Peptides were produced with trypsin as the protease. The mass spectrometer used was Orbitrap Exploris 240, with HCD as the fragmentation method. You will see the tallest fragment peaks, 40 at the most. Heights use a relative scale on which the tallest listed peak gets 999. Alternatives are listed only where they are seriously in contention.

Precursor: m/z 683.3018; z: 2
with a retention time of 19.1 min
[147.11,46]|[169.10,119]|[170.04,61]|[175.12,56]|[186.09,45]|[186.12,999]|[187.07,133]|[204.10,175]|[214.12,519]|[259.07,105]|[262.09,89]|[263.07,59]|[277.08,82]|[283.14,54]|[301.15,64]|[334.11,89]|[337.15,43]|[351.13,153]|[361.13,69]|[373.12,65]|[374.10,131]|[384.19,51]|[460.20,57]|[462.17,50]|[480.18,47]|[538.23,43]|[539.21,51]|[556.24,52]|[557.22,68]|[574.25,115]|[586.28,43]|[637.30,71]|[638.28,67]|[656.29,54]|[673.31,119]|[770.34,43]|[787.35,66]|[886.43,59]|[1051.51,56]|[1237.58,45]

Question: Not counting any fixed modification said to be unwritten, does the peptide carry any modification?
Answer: Yes, the following: oxidation on M11.

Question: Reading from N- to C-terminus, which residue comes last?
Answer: Alanine [A].

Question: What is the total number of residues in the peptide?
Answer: Number of residues: 13.

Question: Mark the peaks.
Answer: y(2)-H2O+ at 186.09, a(2)+ at 186.12, y(2)-NH3+ at 187.07, y(2)+ at 204.10, b(2)+ at 214.12, int. EM(ox)-H2O at 259.07, int. M(ox)N at 262.09, int. EM(ox) at 277.08, b(3)-H2O+ at 283.14, b(3)+ at 301.15, y(3)-NH3+ at 334.11, y(3)+ at 351.13, int. STGD at 361.13, b(4)-H2O+ at 384.19, y(4)-H2O+ at 462.17, y(4)+ at 480.18, b(6)-H2O+ at 556.24, b(6)-NH3+ at 557.22, b(6)+ at 574.25, b(7)-NH3+ at 656.29, b(7)+ at 673.31, b(8)-NH3+ at 770.34, b(8)+ at 787.35, b(9)+ at 886.43

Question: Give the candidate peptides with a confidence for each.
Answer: NVSTGDVNVEM(ox)NA - almost certain

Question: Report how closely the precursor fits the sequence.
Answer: Referenced to the computed m/z of 683.3012, the error is +0.9 ppm.